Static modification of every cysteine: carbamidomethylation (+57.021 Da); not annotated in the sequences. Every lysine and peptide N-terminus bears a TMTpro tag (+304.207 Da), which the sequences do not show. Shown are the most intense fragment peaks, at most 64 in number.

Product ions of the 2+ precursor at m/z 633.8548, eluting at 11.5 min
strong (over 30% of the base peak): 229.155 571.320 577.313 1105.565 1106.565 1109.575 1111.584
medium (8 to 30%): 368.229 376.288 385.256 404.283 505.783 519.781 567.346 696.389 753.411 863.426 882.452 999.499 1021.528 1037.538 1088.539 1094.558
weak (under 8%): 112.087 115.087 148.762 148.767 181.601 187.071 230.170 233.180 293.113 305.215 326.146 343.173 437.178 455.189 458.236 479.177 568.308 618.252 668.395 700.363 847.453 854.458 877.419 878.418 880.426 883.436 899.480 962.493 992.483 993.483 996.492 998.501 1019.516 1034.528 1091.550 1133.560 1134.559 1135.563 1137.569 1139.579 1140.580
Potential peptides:
- VYEGERPL 0.99
PTMs: only the fixed ones
Calculated monoisotopic mass: 1265.6940 Da
Precursor error: +0.8 ppm
Matched intensity: 32%
Cleavages seen: 7 of 7
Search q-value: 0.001
From protein: Endoplasmic reticulum chaperone BiP (Hspa5, P20029)
Position in protein: 466-473
Measured neutral mass: 1265.695 Da
Peptide ends: one end was not made by the enzyme
Residues whose order the peaks leave open: none
Ions assigned: y5 at 571.320, y2 at 229.155, b6(2+) at 519.781, b1 at 404.283, y7 at 863.426, b3 at 696.389, y3 at 385.256, b5 at 882.452, b2 at 567.346, b6-NH3 at 1021.528, a1 at 376.288, y3-NH3 at 368.229, b4 at 753.411, whole tag at 305.215, int. GER at 343.173, y6 at 700.363, a5 at 854.458, imm. R-NH3 at 112.087, int. YEGE at 479.177, a3 at 668.395, b7(2+) at 568.308

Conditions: Sample from Mus musculus. Sample conditions: multiplex: pooled TMTpro-16plex channels of mixed experimental conditions. Proteins were cut into peptides with trypsin. Instrument and fragmentation method: Orbitrap Eclipse, HCD.